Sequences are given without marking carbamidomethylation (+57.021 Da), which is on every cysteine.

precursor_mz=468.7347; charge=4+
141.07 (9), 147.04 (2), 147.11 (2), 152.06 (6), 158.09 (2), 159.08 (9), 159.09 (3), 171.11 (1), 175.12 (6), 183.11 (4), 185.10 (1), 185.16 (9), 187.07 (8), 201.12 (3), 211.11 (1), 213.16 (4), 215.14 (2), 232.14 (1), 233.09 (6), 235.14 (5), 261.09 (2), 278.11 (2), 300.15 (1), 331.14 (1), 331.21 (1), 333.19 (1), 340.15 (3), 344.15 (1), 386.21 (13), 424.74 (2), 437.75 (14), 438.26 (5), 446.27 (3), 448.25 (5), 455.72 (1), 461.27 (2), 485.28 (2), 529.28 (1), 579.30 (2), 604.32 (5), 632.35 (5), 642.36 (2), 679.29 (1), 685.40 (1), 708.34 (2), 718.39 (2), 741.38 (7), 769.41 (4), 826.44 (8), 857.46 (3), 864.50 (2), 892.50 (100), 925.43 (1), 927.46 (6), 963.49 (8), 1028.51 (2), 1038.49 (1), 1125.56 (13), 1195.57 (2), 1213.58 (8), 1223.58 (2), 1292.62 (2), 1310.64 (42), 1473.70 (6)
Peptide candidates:
  GELVYPSYHGHFVPNR: 0.99
Monoisotopic mass: 1870.9115 Da
Error: -0.9 ppm
Matched intensity: 31%
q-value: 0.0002
Residues the ladder does not order: G1-E2, S7-Y8, H9-G10, P14-N15
Interpreted peaks: 158.09: y1-NH3, 159.08: a2, 175.12: y1, 187.07: b2, 300.15: b3, 386.21: y3, 485.28: y4, 632.35: y5, 679.29: int PSYHGH, 769.41: y6, 963.49: y8, 1195.57: y10-H2O, 1213.58: y10, 1292.62: y11-H2O, 1310.64: y11, 1473.70: y12

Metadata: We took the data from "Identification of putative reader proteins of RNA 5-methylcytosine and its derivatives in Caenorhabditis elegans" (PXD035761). This sample is of Caenorhabditis elegans origin. Sample details: material: whole worm lysate, RNA bait pulldown; time: gravid adult; medium: NGM plates with E. coli HB101. Digestion of the proteins employed trypsin. Data were collected on Q Exactive. Where isotope peaks gave a fragment's charge, it was converted to its singly charged m/z.